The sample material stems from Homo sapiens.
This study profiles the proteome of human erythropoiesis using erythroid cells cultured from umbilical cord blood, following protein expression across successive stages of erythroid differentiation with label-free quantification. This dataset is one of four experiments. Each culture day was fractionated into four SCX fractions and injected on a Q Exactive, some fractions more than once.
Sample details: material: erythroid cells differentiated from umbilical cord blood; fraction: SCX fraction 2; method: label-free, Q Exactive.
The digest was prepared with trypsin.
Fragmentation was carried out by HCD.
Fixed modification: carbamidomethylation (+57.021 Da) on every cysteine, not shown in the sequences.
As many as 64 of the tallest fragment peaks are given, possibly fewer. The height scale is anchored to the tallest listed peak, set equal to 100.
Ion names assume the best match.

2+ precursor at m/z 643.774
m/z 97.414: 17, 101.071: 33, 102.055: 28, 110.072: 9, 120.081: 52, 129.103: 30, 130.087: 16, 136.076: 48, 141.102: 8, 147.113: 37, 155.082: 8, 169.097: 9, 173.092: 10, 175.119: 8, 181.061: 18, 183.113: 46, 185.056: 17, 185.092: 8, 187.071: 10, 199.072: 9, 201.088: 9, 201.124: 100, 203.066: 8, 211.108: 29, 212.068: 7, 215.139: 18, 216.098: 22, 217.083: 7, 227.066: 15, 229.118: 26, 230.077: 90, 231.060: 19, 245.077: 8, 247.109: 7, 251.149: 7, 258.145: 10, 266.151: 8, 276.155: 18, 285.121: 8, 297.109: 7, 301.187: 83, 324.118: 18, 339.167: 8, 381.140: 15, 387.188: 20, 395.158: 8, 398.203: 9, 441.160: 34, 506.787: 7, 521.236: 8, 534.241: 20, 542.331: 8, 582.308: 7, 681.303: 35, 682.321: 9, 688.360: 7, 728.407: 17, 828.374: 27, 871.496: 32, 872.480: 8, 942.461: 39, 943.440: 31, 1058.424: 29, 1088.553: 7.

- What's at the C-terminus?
  Lysine (K)

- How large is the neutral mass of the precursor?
  It comes to 1285.533 Da, via (m/z − 1.00728) × 2.

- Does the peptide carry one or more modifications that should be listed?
  Yes. Reportable: deamidation on Q8.

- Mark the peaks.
  102.055 (a1); 120.081 (immonium F); 129.103 (y1-H2O); 130.087 (y1-NH3); 147.113 (y1); 201.124 (a2); 211.108 (b2-H2O); 229.118 (b2); 258.145 (y2-H2O); 276.155 (y2); 387.188 (y3-H2O); 441.160 (b4-H2O); 534.241 (y4); 681.303 (y5); 828.374 (y6); 1058.424 (y8)

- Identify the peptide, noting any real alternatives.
  EVDDFFEQ[Deamidated]EK (99%)

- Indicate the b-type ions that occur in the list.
  b2.

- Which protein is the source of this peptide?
  Sorting nexin-5 (SNX5, Q9Y5X3), residues 204 to 213.